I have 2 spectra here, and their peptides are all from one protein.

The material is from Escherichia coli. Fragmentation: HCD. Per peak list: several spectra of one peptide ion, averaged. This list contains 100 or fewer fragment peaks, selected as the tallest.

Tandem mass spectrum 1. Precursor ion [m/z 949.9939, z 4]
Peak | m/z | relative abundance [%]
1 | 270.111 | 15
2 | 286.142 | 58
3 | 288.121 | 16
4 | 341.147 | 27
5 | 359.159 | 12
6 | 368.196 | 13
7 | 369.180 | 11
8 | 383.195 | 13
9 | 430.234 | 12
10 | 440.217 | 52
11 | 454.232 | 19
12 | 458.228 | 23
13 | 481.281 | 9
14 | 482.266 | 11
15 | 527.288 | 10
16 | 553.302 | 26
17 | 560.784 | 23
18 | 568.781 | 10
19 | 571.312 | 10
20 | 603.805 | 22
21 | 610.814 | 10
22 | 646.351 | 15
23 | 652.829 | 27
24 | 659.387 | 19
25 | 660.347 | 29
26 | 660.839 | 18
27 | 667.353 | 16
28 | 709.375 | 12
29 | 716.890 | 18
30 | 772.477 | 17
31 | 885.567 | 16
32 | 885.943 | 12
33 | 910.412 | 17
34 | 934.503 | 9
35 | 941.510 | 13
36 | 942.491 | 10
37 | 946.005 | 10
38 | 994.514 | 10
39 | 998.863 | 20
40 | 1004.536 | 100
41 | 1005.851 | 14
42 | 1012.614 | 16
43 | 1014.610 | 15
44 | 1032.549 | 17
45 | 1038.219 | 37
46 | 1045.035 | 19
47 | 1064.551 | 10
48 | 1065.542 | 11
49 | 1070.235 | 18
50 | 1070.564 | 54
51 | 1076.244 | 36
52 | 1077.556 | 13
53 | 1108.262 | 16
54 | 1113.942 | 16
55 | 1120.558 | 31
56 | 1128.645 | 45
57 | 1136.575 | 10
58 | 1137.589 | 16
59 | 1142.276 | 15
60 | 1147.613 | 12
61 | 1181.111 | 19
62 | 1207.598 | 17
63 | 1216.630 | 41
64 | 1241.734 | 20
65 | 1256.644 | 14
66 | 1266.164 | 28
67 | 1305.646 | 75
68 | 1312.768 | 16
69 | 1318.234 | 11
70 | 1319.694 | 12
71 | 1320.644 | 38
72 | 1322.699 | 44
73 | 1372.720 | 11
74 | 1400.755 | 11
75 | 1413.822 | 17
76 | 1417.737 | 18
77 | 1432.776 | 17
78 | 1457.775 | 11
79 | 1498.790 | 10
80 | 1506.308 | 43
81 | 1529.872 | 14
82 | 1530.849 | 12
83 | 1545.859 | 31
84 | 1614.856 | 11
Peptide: VADATINTPNGVLVASGKHEDMYTAINELINKLER 0.99
Assigned peaks: 1004.536 y27^3; 286.142 b3; 440.217 b5-18; 1128.645 y9; 1322.699 y23^2; 1506.308 y27^2; 1216.630 y21^2; 1038.219 y28^3; 1076.244 y29^3; 1266.164 y22^2; 553.302 b6-18; 458.228 b5; 1241.734 y10; 659.387 y5; 1181.111 y20^2; 1045.035 y17^2; 772.477 y6; 1413.822 y12; 885.567 y7; 288.121 internal DAT; 667.353 b7-18; 1113.942 y30^3; 1137.589 y19^2; 1312.768 y11; 1014.610 y8; 270.111 internal DAT-18; 368.196 internal PNGV; 430.234 a5; 359.159 internal ADAT; 1147.613 y31^3; 1400.755 y25^2; 1457.775 y26^2; 1136.575 b12-17; 571.312 b6; 481.281 internal PNGVL

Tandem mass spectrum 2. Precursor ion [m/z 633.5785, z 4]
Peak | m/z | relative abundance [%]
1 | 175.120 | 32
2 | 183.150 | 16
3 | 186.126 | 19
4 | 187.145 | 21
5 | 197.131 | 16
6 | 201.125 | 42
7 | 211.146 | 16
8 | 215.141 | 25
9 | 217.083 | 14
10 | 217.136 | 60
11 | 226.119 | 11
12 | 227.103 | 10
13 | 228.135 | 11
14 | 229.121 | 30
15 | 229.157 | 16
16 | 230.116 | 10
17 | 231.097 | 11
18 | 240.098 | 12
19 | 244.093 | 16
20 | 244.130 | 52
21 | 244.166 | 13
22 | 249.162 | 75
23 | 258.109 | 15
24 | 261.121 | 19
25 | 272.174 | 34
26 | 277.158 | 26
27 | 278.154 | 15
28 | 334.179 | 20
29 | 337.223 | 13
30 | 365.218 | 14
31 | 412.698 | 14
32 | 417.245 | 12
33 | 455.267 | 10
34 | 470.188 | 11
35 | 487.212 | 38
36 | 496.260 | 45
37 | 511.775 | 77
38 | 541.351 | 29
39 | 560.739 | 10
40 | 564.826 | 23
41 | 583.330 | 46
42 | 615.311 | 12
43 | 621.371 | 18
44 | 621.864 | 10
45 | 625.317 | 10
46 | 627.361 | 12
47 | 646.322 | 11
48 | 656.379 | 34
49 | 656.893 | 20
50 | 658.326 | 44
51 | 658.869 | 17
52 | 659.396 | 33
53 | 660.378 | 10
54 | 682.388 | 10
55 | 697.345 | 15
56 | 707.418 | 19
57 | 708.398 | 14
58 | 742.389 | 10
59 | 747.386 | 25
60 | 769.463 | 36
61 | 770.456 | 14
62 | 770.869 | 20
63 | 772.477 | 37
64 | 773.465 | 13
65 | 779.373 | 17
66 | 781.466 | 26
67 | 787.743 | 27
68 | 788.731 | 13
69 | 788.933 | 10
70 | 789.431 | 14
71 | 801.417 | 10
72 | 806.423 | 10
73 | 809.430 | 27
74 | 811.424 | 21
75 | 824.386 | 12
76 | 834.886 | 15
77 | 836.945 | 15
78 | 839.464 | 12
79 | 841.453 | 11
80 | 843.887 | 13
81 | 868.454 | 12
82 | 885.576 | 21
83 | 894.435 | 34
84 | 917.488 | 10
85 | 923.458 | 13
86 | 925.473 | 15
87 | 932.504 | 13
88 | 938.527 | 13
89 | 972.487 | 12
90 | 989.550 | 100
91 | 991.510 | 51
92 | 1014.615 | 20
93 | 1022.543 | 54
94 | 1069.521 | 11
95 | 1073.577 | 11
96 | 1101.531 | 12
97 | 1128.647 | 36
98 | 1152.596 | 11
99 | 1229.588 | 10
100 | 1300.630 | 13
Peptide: VASGKHEDMYTAINELINKLER 0.99
Assigned peaks: 772.477 y6; 1128.647 y9; 659.396 y5; 175.120 y1; 787.743 y20^3; 564.826 y9^2; 811.424 y21^3; 885.576 y7; 656.893 y11^2; 1014.615 y8; 707.418 y12^2; 621.371 y10^2; 412.698 b8^2; 789.431 y13^2 iso1; 417.245 y3; 824.386 b8; 621.864 y10^2 iso1; 788.933 y13^2

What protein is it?
Ribosome-associated inhibitor A (raiA, P0AD49).

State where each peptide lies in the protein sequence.
VADATINTPNGVLVASGKHEDMYTAINELINKLER (49-83), VASGKHEDMYTAINELINKLER (62-83).

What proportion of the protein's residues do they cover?
Coverage = 35/113 residues = 31%.